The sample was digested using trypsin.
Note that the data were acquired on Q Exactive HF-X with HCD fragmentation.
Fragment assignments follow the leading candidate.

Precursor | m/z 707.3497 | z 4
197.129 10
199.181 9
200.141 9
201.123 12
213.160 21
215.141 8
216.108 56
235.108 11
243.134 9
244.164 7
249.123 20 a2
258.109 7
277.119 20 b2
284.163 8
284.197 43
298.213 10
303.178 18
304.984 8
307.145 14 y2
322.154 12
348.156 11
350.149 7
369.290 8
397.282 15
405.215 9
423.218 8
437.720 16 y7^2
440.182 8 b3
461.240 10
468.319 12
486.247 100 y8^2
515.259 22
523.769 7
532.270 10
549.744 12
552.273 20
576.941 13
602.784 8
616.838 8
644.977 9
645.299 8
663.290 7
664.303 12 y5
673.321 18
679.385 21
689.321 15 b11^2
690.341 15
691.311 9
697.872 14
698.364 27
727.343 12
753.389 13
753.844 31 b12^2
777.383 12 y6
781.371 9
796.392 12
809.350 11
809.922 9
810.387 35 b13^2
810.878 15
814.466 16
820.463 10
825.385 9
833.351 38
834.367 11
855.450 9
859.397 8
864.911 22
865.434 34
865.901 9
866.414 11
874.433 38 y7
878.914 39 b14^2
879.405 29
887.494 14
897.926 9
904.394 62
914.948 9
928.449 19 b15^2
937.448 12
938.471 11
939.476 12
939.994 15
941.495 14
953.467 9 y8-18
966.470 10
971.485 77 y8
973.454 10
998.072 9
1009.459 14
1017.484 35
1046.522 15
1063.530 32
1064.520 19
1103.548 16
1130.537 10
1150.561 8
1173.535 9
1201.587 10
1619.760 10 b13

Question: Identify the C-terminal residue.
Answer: K, lysine.

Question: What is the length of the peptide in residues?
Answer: The peptide has 23 residues.

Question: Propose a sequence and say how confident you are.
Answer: FEYIHGHVEHQELHVPPLDELC[+57.0215]K (99%)

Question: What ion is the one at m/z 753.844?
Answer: At m/z 753.844: b12^2, corresponding to the first 12 residues (FEYIHGHVEHQE), charge 2+.

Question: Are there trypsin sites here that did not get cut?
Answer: No site was missed.

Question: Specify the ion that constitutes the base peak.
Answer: The peak at m/z 486.247 belongs to y8^2, i.e. the last 8 residues (PPLDELCK), charge 2+.

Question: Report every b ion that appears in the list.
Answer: b2, b3, b11, b12, b13, b14 and b15.